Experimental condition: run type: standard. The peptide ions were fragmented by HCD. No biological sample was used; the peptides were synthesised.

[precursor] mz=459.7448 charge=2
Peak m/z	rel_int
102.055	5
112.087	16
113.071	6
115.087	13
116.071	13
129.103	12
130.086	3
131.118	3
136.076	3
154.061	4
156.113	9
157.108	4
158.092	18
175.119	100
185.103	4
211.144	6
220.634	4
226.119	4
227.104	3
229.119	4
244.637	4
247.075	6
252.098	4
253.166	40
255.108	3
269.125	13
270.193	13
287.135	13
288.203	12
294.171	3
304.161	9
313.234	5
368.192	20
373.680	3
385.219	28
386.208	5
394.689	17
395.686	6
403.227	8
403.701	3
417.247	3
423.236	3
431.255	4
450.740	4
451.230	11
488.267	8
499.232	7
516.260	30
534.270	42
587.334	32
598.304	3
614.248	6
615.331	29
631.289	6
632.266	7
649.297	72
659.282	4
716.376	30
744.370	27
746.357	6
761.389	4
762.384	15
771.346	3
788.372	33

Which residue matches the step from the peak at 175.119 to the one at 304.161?
The spacing of 129.042 matches glutamate (E), whose residue mass is 129.043.

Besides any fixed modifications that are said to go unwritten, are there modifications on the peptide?
No modification to report.

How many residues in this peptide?
7 residues.

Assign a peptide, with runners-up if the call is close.
LRDMVER
Posterior probability: 0.99

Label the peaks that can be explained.
102.055 [imm(E)], 112.087 [imm(R-NH3)], 157.108 [y1-H2O+], 158.092 [y1-NH3+], 175.119 [y1+], 229.119 [int(VE)], 247.075 [int(DM)], 253.166 [b2-NH3+], 270.193 [b2+], 287.135 [y2-NH3+], 304.161 [y2+], 368.192 [b3-NH3+], 385.219 [b3+], 386.208 [y3-NH3+], 394.689 [y6-NH3++], 403.227 [y3+], 450.740 [p-H2O++], 451.230 [p-NH3++], 488.267 [a4+], 499.232 [b4-NH3+], 516.260 [b4+], 534.270 [y4+], 587.334 [a5+], 598.304 [b5-NH3+], 615.331 [b5+], 631.289 [y5-H2O+], 632.266 [y5-NH3+], 649.297 [y5+], 716.376 [a6+], 744.370 [b6+], 788.372 [y6-NH3+]

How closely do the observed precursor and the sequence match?
Error -0.3 ppm vs. calculated m/z 459.7449.

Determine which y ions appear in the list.
y1, y2, y3, y4 and y5.

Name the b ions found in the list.
b2, b3, b4, b5 and b6.